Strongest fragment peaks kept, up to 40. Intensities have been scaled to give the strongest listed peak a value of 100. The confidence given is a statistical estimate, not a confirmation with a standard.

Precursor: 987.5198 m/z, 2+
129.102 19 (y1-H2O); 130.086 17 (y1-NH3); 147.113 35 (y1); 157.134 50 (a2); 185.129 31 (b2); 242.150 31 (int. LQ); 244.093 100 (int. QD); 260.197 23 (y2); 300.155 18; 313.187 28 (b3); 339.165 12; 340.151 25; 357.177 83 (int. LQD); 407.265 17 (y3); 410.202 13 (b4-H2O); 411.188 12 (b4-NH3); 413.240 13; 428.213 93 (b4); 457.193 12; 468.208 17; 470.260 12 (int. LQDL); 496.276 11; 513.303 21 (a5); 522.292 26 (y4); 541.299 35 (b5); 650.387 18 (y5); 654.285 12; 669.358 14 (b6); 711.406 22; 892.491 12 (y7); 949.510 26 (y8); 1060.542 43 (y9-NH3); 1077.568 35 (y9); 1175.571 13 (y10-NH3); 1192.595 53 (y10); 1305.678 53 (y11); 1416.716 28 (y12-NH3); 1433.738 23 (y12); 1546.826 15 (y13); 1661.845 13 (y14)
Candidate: ALQDLQLDQGNQKDFIK
ID confidence: firm
Monoisotopic mass: 1973.0218 Da
Precursor error: +1.6 ppm
Cleavages seen: 14 of 16
Protein: Leucine zipper transcription factor-like protein 1 (LZTFL1, Q9NQ48)
Taxon: Homo sapiens
Observed mass: 1973.025 Da
Residues the ladder does not order: A1-L2, N11-Q12

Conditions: Source species: Homo sapiens. Sample details: clinical group: histologically normal; time: fetal; material: ovary; extract: basic reversed-phase peptide fractionation; method: basic reversed-phase fractionation, LTQ Orbitrap Elite; fraction: 09. Cleavage enzyme: trypsin. For these spectra the fragmentation method was HCD.